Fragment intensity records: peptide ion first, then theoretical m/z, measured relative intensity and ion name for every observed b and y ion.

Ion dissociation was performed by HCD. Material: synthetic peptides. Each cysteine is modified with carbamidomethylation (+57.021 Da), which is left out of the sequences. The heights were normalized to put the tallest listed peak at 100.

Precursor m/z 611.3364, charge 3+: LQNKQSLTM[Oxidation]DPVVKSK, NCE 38
147.11 (10) y1 / 234.14 (33) y2 / 242.15 (36) b2 / 329.22 (27) y6++ / 356.19 (6) b3 /
362.24 (46) y3 / 461.31 (38) y4 / 484.29 (6) b4 / 560.38 (16) y5 / 610.83 (28) y11++ /
612.35 (10) b5 / 657.43 (100) y6 / 699.38 (17) b6 / 772.46 (16) y7 / 812.46 (7) b7 /
919.49 (7) y8 / 1020.54 (10) y9

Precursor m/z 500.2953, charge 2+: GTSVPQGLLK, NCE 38
147.11 (14) y1 / 159.08 (10) b2 / 246.11 (3) b3 / 260.20 (8) y2 / 328.21 (14) y6++ /
373.28 (3) y3 / 430.30 (20) y4 / 558.36 (7) y5 / 655.41 (100) y6 / 754.48 (5) y7 /
841.51 (7) y8

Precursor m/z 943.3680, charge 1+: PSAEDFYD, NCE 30
134.04 (3) y1 / 185.09 (30) b2 / 256.13 (29) b3 / 297.11 (16) y2 / 385.17 (69) b4 /
500.20 (100) b5 / 647.27 (24) b6 / 810.33 (7) b7

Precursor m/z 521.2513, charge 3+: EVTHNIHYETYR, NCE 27
175.12 (4) y1 / 229.12 (13) b2 / 338.18 (1) y2 / 366.17 (4) y5++ / 416.21 (10) b7++ /
434.70 (21) y6++ / 439.23 (14) y3 / 491.24 (5) y7++ / 497.74 (4) b8++ / 548.26 (24) y8++ /
562.26 (3) b9++ / 568.27 (26) y4 / 581.27 (4) b5 / 616.79 (35) y9++ / 667.32 (100) y10++ /
694.35 (6) b6 / 716.85 (4) y11++ / 731.34 (53) y5 / 831.41 (3) b7 / 868.39 (13) y6 /
981.48 (3) y7 / 1095.52 (8) y8